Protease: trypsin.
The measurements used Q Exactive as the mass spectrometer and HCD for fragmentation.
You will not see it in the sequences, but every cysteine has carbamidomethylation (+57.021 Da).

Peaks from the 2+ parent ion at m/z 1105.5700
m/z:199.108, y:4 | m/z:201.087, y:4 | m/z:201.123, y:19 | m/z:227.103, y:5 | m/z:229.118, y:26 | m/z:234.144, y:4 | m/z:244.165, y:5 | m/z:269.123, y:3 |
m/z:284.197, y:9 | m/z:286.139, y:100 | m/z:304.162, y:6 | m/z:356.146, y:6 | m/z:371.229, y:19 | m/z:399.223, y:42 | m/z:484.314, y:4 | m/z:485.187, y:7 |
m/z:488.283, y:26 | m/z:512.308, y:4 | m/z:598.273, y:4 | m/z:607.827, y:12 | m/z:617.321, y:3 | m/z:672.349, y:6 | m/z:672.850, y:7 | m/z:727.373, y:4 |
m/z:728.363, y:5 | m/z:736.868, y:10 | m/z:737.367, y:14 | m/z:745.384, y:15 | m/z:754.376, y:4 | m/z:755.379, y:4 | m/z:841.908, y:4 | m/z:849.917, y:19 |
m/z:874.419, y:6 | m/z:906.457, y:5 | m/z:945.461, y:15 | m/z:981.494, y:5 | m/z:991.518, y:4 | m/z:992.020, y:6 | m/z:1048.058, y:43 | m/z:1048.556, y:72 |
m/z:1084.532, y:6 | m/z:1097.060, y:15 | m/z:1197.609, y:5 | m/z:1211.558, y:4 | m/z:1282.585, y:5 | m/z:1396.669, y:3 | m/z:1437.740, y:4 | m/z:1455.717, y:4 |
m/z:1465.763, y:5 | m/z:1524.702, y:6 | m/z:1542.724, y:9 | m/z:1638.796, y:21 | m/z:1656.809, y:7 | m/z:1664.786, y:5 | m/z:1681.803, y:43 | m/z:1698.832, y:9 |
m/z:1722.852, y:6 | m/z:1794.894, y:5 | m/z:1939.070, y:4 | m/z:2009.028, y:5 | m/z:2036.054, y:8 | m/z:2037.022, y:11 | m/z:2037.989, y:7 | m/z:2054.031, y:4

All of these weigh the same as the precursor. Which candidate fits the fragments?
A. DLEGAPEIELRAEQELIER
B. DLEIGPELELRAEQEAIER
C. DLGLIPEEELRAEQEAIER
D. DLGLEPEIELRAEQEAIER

The answer is C. Matching the b and y ions to the spectrum gives 5 for A, 15 for B, 20 for C and 18 for D.

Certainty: confident, 99%
Peak labels: 304.162 y2, 488.283 y4, 617.321 y5, 745.384 y6, 874.419 y7, 945.461 y8, 607.827 y10++, 672.349 y11++, 736.868 y12++, 1698.832 y14, 849.917 y14++, 906.457 y15++, 991.518 y17++, 1048.058 y18++, 229.118 b2, 286.139 b3, 399.223 b4, 512.308 b5, 1465.763 b13, 1722.852 b15, 727.373 y6-H2O, 728.363 y6-NH3, 1084.532 y9-NH3, 1455.717 y12-NH3, 1681.803 y14-NH3, 1794.894 y15-NH3, 201.123 a2, 371.229 a4, 484.314 a5, 1097.060 prec-NH3++, 199.108 int PE-CO, 201.087 int AE, 227.103 int PE, 284.197 int LGL, 356.146 int PEE, 485.187 int PEEE, 598.273 int PEEEL, 754.376 int PEEELR, 672.850 y11++ 13C, 737.367 y12++ 13C, 992.020 y17++ 13C, 1048.556 y18++ 13C